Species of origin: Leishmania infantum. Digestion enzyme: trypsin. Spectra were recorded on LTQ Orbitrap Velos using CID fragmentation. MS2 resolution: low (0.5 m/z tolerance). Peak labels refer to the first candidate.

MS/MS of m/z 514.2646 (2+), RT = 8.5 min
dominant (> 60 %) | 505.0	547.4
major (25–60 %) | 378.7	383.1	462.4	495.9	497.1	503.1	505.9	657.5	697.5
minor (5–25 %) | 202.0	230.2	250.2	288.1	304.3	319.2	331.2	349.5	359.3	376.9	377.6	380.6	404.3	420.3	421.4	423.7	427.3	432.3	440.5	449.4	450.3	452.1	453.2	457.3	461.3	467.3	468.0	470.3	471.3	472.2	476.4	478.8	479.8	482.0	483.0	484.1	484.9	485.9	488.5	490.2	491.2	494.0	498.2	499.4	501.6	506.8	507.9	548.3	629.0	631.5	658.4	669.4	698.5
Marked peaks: y3 +SPR 359.3; y7 697.5; y7++ 349.5; b3 +NSE 331.2; b7 669.4; parent-H2O++ 505.0; y7 13C 698.5
ID: NSEPAGISPR [0.95]
Precursor mass error: +5.1 ppm; Bond coverage: 2 of 9; Taxon: Leishmania infantum; Measured neutral mass: 1026.515 Da